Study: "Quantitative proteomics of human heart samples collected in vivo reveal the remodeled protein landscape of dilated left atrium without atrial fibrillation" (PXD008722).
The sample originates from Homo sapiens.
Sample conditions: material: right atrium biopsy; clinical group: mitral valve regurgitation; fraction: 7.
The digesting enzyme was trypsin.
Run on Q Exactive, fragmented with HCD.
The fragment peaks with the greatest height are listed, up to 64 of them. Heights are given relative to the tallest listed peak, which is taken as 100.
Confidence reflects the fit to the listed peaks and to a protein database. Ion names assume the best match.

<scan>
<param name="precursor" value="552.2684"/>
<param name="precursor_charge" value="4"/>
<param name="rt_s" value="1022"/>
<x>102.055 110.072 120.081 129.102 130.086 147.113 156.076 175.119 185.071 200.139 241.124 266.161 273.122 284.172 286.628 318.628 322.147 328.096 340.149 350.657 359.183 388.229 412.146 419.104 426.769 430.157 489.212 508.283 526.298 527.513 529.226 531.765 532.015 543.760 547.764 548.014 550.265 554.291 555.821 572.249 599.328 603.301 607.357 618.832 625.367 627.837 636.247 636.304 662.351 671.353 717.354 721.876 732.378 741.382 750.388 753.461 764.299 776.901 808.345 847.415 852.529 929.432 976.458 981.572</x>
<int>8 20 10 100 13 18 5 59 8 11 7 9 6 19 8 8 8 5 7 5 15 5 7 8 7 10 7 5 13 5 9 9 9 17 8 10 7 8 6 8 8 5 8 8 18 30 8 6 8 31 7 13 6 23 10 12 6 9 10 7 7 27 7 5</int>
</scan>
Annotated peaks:
y1 147.113
y2 284.172
y4 526.298
y5 625.367
y6 753.461
y7 852.529
y7^2 426.769
y8 981.572
y10^2 599.328
y11^2 627.837
y12^2 671.353
y13^2 721.876
y14^2 750.388
b2 200.139
b4 489.212
b5 636.247
b5^2 318.628
b7 764.299
y1-H2O 129.102
y1-NH3 130.086
y2-H2O 266.161
y4-H2O 508.283
y5-H2O 607.357
y11-H2O^2 618.832
y12-H2O^2 662.351
y14-H2O^2 741.382
y15-H2O^2 776.901
b5-CH4SO 572.249
p-H2O^4 547.764
p-NH3^4 548.014
immonium E 102.055
immonium H 110.072
Interpretation: AKEC[+57.0215]M[+15.9949]AGTSGSEEVKVLEHK
Estimated confidence: 0.99
Lower-ranked matches: none in contention
Modified residues: carbamidomethylation on C4 and oxidation on M5 | Error: +1.8 ppm | Bonds covered: 15 of 19 | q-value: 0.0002 | Protein match: Kinectin (KTN1, Q86UP2) | Residues: 1102-1121 | Organism: Homo sapiens